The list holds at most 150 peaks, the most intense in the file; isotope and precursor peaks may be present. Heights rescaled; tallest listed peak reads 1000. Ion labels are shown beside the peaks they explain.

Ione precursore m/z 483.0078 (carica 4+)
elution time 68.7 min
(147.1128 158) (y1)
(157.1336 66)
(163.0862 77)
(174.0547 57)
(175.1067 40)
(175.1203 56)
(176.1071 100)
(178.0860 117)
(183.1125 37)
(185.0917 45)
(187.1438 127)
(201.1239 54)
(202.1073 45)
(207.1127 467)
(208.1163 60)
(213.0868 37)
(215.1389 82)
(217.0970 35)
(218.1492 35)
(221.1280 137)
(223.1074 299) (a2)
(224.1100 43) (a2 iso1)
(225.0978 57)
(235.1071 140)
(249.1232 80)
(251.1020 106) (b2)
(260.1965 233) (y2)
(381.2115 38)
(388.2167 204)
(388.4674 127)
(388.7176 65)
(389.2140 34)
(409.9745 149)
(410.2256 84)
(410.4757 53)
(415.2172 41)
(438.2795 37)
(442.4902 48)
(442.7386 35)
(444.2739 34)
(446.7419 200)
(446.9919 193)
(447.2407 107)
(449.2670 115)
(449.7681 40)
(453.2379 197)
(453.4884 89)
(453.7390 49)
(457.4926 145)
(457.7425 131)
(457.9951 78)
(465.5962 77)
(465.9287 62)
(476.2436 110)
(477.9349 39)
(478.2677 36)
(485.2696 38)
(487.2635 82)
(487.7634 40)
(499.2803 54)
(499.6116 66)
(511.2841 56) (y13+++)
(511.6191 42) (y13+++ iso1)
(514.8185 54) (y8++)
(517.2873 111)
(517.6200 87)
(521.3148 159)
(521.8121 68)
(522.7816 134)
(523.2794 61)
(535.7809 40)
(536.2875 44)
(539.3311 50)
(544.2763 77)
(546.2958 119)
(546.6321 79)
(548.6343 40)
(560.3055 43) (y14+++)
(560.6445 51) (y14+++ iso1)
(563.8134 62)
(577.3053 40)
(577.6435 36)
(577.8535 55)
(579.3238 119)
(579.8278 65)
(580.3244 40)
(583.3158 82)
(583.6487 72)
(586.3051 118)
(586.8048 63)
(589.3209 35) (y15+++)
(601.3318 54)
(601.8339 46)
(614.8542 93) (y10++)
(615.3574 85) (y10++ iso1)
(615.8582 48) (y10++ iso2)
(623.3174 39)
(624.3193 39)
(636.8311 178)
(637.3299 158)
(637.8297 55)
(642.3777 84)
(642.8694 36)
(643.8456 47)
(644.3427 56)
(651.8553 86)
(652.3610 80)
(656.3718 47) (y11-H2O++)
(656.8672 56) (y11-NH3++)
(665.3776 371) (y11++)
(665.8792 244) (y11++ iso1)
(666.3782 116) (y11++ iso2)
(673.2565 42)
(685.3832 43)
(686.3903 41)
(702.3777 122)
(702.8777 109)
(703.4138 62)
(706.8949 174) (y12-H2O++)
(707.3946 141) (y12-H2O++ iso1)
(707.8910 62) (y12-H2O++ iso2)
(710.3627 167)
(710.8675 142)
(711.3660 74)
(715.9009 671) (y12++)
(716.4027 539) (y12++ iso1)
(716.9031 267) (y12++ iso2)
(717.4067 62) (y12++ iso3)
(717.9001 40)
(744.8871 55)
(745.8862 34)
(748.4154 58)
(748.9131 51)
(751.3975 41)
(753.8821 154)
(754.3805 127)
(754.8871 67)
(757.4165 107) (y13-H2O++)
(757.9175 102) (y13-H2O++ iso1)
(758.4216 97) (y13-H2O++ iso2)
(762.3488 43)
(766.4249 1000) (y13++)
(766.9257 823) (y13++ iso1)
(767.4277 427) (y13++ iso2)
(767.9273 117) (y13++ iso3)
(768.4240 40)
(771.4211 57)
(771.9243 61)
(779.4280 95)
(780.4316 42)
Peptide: YSFTTTAEREIVRDIK
Certainty: 99%
Modified residues: none | Formula: C85H137N23O28 | Error: +0.9 ppm | Bond coverage: 9 of 15 | Residues whose order the peaks leave open: A7-E8, R9-D14

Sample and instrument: The sample is from Homo sapiens. Fragmentation by HCD.